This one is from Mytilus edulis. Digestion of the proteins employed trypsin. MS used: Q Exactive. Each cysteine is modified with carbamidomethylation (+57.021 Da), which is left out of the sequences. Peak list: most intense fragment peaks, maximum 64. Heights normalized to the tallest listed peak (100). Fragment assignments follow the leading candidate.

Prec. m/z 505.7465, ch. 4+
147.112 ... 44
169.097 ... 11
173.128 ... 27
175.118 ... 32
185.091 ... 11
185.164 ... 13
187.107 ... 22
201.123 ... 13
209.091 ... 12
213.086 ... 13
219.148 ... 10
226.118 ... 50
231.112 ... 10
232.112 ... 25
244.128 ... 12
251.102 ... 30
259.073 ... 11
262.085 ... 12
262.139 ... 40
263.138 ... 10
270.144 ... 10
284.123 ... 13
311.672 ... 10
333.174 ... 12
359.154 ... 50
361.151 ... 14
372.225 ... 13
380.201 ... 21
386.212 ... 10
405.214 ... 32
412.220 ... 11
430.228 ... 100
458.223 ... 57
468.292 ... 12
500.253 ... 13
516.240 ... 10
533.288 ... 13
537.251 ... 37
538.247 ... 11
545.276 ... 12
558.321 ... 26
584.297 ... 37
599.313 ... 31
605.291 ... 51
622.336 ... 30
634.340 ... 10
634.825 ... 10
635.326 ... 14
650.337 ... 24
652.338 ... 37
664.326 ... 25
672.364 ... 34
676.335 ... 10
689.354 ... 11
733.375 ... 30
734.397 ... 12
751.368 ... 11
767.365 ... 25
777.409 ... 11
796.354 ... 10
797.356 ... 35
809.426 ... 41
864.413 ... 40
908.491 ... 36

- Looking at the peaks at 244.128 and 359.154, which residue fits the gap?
  The step is 115.026; aspartate (D) has residue mass 115.027 and matches it.

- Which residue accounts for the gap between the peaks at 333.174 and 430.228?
  Here the gap is 97.054, a match for proline (P) with its residue mass of 97.053.

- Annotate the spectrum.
  y1 = 147.112; y2 = 262.139; y3 = 333.174; y4 = 430.228; y5 = 558.321; y6 = 672.364; y7 = 809.426; y7 2+ = 405.214; y8 = 908.491; y10 2+ = 584.297; y11 2+ = 634.825; b2 = 244.128; b3 = 359.154; b4 = 458.223; b5 = 605.291; y4-H2O = 412.220; b2-H2O = 226.118; internal PA = 169.097; internal TC = 262.085; internal PAD = 284.123; internal TCV = 361.151; internal HNK = 380.201; y11 2+ iso1 = 635.326

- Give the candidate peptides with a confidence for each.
  DKDVFM[Oxidation]TCVVHNKPADK
P(correct): 99%
Other candidates: -

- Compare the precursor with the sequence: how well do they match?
  theoretical_mz=505.7461; error=+0.7 ppm.

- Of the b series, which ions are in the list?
  b2, b3, b4 and b5.

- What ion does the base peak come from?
  The signal at m/z 430.228 is annotated y4: the last 4 residues (PADK), charge 1+.